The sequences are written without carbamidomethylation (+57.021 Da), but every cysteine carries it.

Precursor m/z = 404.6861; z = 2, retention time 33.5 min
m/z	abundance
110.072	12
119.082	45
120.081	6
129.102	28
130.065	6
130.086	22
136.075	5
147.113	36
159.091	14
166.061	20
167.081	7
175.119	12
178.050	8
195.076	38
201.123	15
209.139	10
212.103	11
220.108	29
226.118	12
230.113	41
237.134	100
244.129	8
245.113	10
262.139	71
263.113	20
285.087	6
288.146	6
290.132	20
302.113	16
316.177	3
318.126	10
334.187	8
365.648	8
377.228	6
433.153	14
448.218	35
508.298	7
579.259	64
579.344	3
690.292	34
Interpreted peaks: 129.102 (y1-H2O+), 130.086 (y1-NH3+), 147.113 (y1+), 159.091 (W immonium), 212.103 (b2-H2O+), 230.113 (b2+), 244.129 (y2-H2O+), 245.113 (y2-NH3+), 262.139 (y2+), 290.132 (y4++), 302.113 (int. WD), 318.126 (int. MW), 433.153 (int. MWD), 448.218 (y3+), 579.259 (y4+), 690.292 (y5-NH3+)
Suggested sequence: TQMWDK
How sure: probable
Chemical formula: C35H53N9O11S
Calculated mass: 807.3585 Da
Precursor error: -1.1 ppm
Matched intensity: 53%
Cleavages seen: 4 of 5
From protein: Transmembrane emp24 domain-containing protein 4 (TMED4, Q7Z7H5)
Position in protein: 58-63

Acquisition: Material from Homo sapiens was analysed. Protease for the digest: trypsin. The technique used to fragment the peptides was HCD.